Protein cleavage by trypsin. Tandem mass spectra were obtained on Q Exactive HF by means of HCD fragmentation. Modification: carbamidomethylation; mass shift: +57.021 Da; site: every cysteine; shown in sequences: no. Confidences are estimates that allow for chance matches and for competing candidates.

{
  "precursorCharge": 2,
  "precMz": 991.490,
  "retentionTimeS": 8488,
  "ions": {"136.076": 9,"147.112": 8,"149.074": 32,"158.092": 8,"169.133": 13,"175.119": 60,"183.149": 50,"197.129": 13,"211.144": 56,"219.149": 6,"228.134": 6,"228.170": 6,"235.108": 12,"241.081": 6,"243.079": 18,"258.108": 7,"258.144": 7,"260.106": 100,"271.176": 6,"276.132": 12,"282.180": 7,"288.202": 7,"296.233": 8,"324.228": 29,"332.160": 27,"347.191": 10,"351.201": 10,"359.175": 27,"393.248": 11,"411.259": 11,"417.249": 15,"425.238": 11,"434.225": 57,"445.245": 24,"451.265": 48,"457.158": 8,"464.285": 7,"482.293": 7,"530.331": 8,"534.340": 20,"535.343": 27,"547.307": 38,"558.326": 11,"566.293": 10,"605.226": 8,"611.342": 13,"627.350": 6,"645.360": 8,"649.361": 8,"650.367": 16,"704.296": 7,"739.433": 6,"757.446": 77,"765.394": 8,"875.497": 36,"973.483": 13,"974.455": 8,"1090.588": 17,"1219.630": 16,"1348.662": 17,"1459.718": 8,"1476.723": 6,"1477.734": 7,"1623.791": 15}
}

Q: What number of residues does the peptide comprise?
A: Residues: 16.

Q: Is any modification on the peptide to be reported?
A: Modifications to report: none.

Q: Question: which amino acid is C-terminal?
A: Arginine (R).

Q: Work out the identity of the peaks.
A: y1 +R at 175.119; y2 +L at 288.202; y3 +Y at 451.265; y4 +D at 566.293; y7 +PVI at 875.497; y9 +SQ at 1090.588; y10 +E at 1219.630; y11 +E at 1348.662; y12 +Q at 1476.723; y13 +F at 1623.791; b2 +MQ at 260.106; b3 +V at 359.175; y1-NH3 at 158.092; y2-NH3 at 271.176; b2-NH3 at 243.079; int(PVID) at 425.238; imm. Y at 136.076; y12 iso1 at 1477.734

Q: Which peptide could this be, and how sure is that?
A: MQVFQEESQPVIDYLR, 99%

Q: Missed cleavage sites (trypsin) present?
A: No, none.

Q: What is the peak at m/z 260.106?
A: The peak at m/z 260.106 is the ion b2, which here means the first 2 residues (MQ), charge 1+.

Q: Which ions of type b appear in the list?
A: b2 and b3.